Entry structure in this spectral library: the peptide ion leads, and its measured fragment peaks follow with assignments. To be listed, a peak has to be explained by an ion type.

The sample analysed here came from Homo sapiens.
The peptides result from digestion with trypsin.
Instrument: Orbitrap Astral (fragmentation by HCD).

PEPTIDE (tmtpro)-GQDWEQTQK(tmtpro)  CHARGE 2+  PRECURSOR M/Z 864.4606
[159.09] 16.6 "immonium W"
[244.09] 17.6 "QD internal"
[305.21] 51.8 "whole tag"
[362.23] 20.8 "b1"
[451.32] 100.0 "y1"
[490.29] 36.7 "b2"
[579.38] 54.9 "y2"
[605.32] 99.5 "b3"
[680.42] 48.4 "y3"
[790.48] 29.5 "y4-H2O"
[791.40] 20.6 "b4"
[808.49] 75.1 "y4"
[855.46] 14.1 "parent-H2O++"
[892.44] 34.8 "a5"
[920.45] 55.8 "b5"
[1048.49] 33.0 "b6"
[1123.60] 67.5 "y6"
[1149.54] 24.1 "b7"
[1249.60] 17.6 "a8"
[1277.61] 66.1 "b8"
[1349.65] 16.3 "y8-NH3"
Chance of being right: 99%

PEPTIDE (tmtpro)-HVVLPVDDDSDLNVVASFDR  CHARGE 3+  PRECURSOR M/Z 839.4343
[169.13] 18.6 "PV-CO internal"
[175.12] 32.8 "y1"
[197.13] 26.2 "PV internal"
[271.17] 19.9 "b2++"
[273.12] 10.7 "y2-NH3"
[320.71] 35.1 "b3++"
[377.25] 24.8 "b4++"
[442.27] 73.9 "b1"
[513.35] 20.7 "a2"
[524.24] 21.2 "y4"
[532.83] 17.7 "b7++"
[541.34] 52.3 "b2"
[577.27] 18.2 "y5-H2O"
[595.28] 38.6 "y5"
[640.40] 100.0 "b3"
[694.35] 27.9 "y6"
[753.49] 30.9 "b4"
[793.42] 12.3 "y7"
[907.47] 45.8 "y8"
[1020.55] 36.1 "y9"
[1222.61] 34.3 "y11"
[1567.69] 11.5 "y14"
Chance of being right: 99%